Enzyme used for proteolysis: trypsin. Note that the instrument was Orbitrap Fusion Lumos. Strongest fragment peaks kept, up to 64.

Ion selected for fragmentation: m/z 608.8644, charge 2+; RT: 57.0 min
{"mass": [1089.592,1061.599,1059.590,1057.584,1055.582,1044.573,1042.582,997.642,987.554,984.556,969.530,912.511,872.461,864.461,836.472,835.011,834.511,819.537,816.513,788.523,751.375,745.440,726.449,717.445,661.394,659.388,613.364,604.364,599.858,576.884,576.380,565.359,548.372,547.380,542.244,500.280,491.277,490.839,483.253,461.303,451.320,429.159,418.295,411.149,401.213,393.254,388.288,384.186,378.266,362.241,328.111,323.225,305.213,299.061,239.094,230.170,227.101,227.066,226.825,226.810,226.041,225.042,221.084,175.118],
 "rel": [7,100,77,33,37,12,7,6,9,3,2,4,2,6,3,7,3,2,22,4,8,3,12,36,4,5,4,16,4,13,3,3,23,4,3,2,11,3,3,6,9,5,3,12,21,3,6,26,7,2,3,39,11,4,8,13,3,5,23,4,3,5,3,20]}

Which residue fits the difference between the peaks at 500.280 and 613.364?
Subtraction gives 113.084, which matches the residue mass of leucine or isoleucine (L/I) (113.084).

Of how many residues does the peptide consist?
Number of residues: 8.

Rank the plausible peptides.
(tmtpro)-GELLVPER - 0.99

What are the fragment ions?
175.12 y1 | 401.21 y3 | 500.28 y4 | 613.36 y5 | 726.45 y6 | 491.28 b2 | 604.36 b3 | 717.45 b4 | 816.51 b5 | 384.19 y3-NH3 | 483.25 y4-NH3 | 788.52 a5 | 599.86 p-H2O(2+) | 305.21 cleaved tag